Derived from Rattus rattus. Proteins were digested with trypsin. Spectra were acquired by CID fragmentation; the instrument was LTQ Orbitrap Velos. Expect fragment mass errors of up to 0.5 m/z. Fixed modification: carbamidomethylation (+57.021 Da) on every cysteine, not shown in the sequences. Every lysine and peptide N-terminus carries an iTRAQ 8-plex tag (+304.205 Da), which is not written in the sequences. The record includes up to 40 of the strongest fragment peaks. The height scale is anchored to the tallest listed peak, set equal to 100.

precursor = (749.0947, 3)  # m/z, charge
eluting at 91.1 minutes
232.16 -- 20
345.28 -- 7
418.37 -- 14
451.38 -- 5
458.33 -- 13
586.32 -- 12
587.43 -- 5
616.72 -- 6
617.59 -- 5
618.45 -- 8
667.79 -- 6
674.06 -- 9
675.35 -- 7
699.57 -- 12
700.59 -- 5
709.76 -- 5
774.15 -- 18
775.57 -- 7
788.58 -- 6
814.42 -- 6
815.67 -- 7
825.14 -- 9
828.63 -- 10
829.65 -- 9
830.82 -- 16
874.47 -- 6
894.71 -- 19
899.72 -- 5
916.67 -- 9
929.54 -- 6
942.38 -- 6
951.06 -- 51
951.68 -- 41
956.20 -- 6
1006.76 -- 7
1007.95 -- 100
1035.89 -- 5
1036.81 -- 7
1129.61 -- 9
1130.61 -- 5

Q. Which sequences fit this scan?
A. LSIGLQSLDDAELQLLGR, 0.99

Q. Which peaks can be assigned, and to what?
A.
ion	m/z
y2	232.16
y3	345.28
b1	418.37
y4	458.33
y5	586.32
y5 isotope	587.43
b3	618.45
b10 2+	674.06
b4	675.35
y6	699.57
b12 2+	774.15
b5	788.58
y15 2+	814.42
y7	828.63
b13 2+	830.82
b14 2+	894.71
b6	916.67
b15 2+	951.06
b16 2+	1007.95
y10	1129.61
y10 isotope	1130.61